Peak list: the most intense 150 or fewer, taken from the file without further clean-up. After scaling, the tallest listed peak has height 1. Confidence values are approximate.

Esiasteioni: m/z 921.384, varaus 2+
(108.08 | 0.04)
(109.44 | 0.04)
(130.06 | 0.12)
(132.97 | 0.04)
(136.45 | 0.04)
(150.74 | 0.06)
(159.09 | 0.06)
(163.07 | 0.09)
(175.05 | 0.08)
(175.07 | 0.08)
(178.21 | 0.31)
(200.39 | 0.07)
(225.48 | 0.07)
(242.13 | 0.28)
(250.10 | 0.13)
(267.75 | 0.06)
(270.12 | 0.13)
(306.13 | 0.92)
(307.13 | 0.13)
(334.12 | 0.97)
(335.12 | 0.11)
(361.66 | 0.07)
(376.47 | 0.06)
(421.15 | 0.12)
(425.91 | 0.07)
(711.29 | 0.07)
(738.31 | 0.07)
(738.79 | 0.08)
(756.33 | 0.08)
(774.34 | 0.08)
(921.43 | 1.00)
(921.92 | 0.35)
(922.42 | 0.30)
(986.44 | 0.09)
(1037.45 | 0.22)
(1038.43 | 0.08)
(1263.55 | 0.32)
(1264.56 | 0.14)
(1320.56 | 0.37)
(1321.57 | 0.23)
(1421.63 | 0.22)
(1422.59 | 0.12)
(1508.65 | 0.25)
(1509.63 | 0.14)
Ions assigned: 159.09 imm(W), 163.07 y_2, 175.07 internal SS, 250.10 y_3, 270.12 b_2-CH4SO, 306.13 a_2, 307.13 a_2 13C, 334.12 b_2, 335.12 b_2 13C, 421.15 b_3, 738.31 b_14-H2O²⁺, 738.79 b_14-NH3²⁺, 1037.45 y_11, 1263.55 y_13, 1264.56 y_13 13C, 1320.56 y_14, 1321.57 y_14 13C, 1421.63 y_15, 1508.65 y_16
Top candidate: M[+15.9949]WSTGPEARDGDSSVSSG (probable)
Cleavages seen: 7 of 17
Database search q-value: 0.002
Specificity: one end was not made by the enzyme

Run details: Recorded for this sample: run type: standard; material: synthetic tryptic peptide pool. Acquired on Orbitrap Fusion ETD with HCD. The peptides are synthetic standards.